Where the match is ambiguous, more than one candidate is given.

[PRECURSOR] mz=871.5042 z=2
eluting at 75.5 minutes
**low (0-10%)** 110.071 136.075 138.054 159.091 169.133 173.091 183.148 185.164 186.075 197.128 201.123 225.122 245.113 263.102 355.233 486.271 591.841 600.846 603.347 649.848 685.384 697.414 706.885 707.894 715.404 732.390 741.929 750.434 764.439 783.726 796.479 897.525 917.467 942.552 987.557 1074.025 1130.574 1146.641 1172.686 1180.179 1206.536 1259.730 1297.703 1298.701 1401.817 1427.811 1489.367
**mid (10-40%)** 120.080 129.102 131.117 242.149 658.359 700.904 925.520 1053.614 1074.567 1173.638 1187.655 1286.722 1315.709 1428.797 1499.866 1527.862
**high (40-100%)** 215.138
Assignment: LQIWRVEKFDLVPV
Chance of being right: 99%
Close rivals: none
Molecular formula: C84H132N20O20; Matched intensity: 63%; Bond coverage: 10 of 13; Observed mass: 1740.994 Da; Order not shown by the fragments: L1-Q2, W4-R5, P13-V14
Assigned peaks:
120.080	imm. F
159.091	imm. W
197.128	y2-H2O
215.138	y2
225.122	b2-NH3
242.149	b2
263.102	FD internal
355.233	b3
591.841	b9-H2O++
600.846	b9++
649.848	b10-NH3++
658.359	b10++
685.384	y11-H2O++
697.414	b5
741.929	y12-H2O++
764.439	b12++
796.479	b6
897.525	a7
925.520	b7
1053.614	b8
1297.703	b10-H2O
1298.701	b10-H2O isotope
1315.709	b10
1428.797	b11
1499.866	a12
1527.862	b12

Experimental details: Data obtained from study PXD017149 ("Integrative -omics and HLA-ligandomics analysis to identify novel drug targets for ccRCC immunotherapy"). The material is from Homo sapiens. Conditions of this sample: material: tumor tissue; clinical group: clear cell renal cell carcinoma; extract: HLA class II peptides (Tü39 and L243 immunoprecipitation). No protease digestion was performed before the peptides were measured. Data were collected with HCD fragmentation on LTQ Orbitrap.